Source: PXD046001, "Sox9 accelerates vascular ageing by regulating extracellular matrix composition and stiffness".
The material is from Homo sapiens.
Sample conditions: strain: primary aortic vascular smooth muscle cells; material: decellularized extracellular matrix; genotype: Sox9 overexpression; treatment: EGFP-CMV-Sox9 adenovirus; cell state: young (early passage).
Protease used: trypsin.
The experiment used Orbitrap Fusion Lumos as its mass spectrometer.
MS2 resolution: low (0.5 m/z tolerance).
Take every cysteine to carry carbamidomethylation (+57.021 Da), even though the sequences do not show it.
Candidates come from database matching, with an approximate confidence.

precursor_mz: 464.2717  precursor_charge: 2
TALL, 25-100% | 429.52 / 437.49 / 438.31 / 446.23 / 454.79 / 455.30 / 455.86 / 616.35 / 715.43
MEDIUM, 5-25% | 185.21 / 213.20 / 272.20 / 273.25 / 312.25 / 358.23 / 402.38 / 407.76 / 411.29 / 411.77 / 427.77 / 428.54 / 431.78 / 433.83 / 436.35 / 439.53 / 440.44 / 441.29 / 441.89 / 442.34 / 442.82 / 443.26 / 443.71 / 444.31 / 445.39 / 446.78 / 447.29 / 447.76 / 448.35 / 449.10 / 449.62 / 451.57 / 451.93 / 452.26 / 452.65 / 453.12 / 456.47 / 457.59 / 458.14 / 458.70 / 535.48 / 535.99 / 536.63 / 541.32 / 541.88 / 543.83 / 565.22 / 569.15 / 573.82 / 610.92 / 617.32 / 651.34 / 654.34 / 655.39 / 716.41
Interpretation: SSVLTKHR
Probability correct: 70%
Precursor neutral mass: 926.529 Da
Peak identities:
312.25 → y2
455.30 → prec-H2O²⁺
541.32 → y4
616.35 → b6
617.32 → b6 M+1
654.34 → y5